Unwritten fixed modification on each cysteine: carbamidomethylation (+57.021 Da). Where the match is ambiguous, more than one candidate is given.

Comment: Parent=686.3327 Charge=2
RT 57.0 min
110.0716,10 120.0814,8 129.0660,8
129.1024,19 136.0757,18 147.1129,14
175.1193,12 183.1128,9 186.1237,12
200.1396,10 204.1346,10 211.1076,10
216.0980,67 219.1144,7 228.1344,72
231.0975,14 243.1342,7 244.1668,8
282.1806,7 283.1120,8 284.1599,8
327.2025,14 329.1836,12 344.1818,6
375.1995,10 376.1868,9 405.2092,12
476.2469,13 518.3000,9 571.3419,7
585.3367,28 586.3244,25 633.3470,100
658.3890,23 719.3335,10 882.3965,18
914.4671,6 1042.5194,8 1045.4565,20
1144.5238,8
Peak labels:
147.11	y1 +K
405.21	y4 +GSN
476.25	y5 +A
719.33	y7 +NE
882.40	y8 +Y
1045.46	y9 +Y
1144.52	y10 +V
228.13	b2 +IN
327.20	b3 +V
129.10	y1-H2O
211.11	b2-NH3
200.14	a2
216.10	int. AGS
136.08	immonium Y
Best hit: INVYYNEAGSNK
Confidence in the match: 99%
Mods: none; Formula: C60H90N16O21; Calculated mass: 1370.6466 Da; Mass error: +3.1 ppm; Cleavages seen: 7 of 11; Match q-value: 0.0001; Precursor neutral mass: 1370.651 Da; Order not shown by the fragments: I1-N2, N6-E7, G9-N11

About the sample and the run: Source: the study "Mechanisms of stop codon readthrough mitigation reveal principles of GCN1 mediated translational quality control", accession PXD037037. Species listed for the study: Caenorhabditis elegans and Homo sapiens. The protease here was trypsin. Data were collected with HCD fragmentation on Q Exactive HF.